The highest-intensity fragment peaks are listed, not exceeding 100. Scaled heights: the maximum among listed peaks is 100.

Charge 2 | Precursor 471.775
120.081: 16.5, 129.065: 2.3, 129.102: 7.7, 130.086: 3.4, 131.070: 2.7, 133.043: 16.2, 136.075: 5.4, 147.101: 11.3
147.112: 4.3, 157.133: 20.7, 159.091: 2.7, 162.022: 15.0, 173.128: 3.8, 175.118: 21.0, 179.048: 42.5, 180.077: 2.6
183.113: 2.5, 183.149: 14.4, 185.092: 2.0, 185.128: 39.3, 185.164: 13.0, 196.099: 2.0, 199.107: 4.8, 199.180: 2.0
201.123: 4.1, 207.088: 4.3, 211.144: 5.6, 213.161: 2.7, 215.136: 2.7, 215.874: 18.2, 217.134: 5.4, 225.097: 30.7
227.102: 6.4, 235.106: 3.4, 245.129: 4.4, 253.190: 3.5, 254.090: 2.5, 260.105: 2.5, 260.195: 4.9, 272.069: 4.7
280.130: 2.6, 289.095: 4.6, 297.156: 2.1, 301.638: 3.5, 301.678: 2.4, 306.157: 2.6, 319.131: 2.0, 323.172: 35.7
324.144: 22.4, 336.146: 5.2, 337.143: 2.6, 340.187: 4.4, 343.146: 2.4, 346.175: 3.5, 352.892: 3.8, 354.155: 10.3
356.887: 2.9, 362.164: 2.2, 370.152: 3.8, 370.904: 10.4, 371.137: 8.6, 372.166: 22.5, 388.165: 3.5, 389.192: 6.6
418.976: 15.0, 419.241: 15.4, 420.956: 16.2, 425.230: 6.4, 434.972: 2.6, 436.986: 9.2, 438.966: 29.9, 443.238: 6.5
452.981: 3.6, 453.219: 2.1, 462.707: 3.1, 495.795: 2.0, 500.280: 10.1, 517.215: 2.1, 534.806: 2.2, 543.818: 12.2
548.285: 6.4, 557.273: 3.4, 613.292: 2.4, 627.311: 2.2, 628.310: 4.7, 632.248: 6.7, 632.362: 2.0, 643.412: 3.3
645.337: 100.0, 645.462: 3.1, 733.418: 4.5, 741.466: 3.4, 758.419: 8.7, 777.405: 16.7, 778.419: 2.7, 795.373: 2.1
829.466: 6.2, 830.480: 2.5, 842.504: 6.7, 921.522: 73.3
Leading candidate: LAIPELMR
Certainty: near certain
Modifications: none
Molecular formula: C42H75N11O11S
Backbone bonds with an ion: 7 of 7
Precursor neutral mass: 941.535 Da
Cleavage: one end was not made by the enzyme
Order not shown by the fragments: none
Annotated peaks: y5 645.337; b2 185.128; y5++ 323.172; y1 175.118; a2 157.133; y3 419.241; y6 758.419; y4 548.285; y7 829.466; y5-NH3 628.310; internal IPE 340.187; y2 306.157

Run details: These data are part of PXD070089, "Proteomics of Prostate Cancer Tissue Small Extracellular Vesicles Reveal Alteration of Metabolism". Sample species: Mus musculus. Sample conditions: material: prostate tissue small extracellular vesicles; extract: ultracentrifugation with iodixanol density cushion. Digest: trypsin. Precursors were fragmented using HCD; instrument: Q Exactive HF.